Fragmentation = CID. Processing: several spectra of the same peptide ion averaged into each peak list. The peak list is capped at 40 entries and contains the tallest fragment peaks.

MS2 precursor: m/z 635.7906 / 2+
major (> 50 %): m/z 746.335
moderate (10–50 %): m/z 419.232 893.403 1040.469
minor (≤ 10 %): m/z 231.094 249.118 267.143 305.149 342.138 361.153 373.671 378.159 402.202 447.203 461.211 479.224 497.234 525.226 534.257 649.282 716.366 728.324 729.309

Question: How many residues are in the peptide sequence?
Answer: Residues: 10.

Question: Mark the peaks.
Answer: 231.094 b2 | 249.118 internal TF | 373.671 y6^2 | 378.159 b3 | 402.202 y3-17 | 419.232 y3 | 447.203 y7^2 | 497.234 a4 | 525.226 b4 | 534.257 y4 | 649.282 y5 | 728.324 y6-18 | 729.309 y6-17 | 746.335 y6 | 893.403 y7 | 1040.469 y8

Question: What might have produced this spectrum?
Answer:
1. ETFFPDDPFR	secure

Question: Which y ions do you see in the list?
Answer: y3, y4, y5, y6, y7 and y8.

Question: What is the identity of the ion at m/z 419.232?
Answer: The ion observed at m/z 419.232 is y3. It represents the last 3 residues (PFR), charge 1+.

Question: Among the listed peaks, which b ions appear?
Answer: b2, b3 and b4.